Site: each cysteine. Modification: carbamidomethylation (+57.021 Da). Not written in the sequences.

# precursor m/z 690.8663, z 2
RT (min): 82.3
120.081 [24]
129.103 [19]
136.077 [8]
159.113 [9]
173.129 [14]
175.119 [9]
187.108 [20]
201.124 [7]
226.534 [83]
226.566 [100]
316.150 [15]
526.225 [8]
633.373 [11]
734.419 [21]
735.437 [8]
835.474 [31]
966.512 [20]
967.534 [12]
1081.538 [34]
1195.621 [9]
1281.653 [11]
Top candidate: VSLDMTTLTIMR
Probability: 99%
Modified residues: none
Monoisotopic mass: 1379.7153 Da
Matched intensity: 38%
Backbone bonds with an ion: 8 of 11
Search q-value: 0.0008
Residues whose order the peaks leave open: L8-M11
Assignments:
  175.12 y1
  633.37 y5
  734.42 y6
  835.47 y7
  966.51 y8
  1081.54 y9
  1281.65 y11
  187.11 b2
  159.11 a2
  316.15 int. SLD

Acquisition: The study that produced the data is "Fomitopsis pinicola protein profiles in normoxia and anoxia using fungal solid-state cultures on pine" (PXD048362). The origin of the sample is Fomitopsis pinicola. Digest: trypsin. The instrument in this experiment was Orbitrap Exploris 480.